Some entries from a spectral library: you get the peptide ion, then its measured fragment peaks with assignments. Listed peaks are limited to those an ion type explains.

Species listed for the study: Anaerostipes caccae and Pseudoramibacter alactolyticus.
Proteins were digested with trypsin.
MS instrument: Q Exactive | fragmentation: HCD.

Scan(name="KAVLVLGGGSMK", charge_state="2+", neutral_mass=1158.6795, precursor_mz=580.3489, data=[(84.081, 1000, "imm(K-NH3)"), (86.097, 832, "imm(L/I)"), (101.108, 112, "a1"), (104.053, 90, "imm(M)"), (129.102, 966, "y1-H2O"), (130.086, 123, "y1-NH3"), (143.118, 114, "int. AV-CO"), (147.113, 191, "y1"), (171.113, 90, "int. AV"), (182.129, 96, "b2-H2O"), (183.113, 109, "b2-NH3"), (185.165, 121, "int. VL-CO"), (200.140, 140, "b2"), (213.160, 82, "int. VL"), (281.197, 70, "b3-H2O"), (299.208, 141, "b3"), (412.291, 96, "b4"), (479.225, 81, "y5"), (511.359, 81, "b5"), (536.249, 265, "y6"), (649.333, 345, "y7"), (748.405, 251, "y8"), (861.488, 281, "y9"), (960.552, 226, "y10"), (1031.593, 215, "y11")])
Reliability: near certain, 99%

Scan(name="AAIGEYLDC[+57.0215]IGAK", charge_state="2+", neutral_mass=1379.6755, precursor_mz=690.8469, data=[(115.087, 168, "a2"), (129.102, 123, "y1-H2O"), (136.076, 160, "imm(Y)"), (143.082, 201, "b2"), (147.113, 87, "y1"), (157.133, 78, "int. AI-CO"), (171.113, 141, "int. IG"), (185.129, 47, "int. AI"), (187.072, 78, "int. GE"), (218.150, 50, "y2"), (242.150, 50, "int. AIG"), (256.165, 65, "b3"), (275.171, 238, "y3"), (276.065, 42, "int. DC[+57.0215]"), (300.156, 129, "int. IGE"), (313.188, 81, "b4"), (350.135, 123, "int. GEY"), (388.255, 114, "y4"), (389.148, 51, "int. LDC[+57.0215]"), (392.181, 38, "int. YLD"), (463.217, 47, "int. IGEY"), (548.288, 230, "y5"), (663.314, 358, "y6"), (776.398, 407, "y7"), (939.463, 554, "y8"), (1068.507, 175, "y9"), (1107.506, 54, "y10-H2O"), (1125.527, 1000, "y10")])
Reliability: near certain, 99%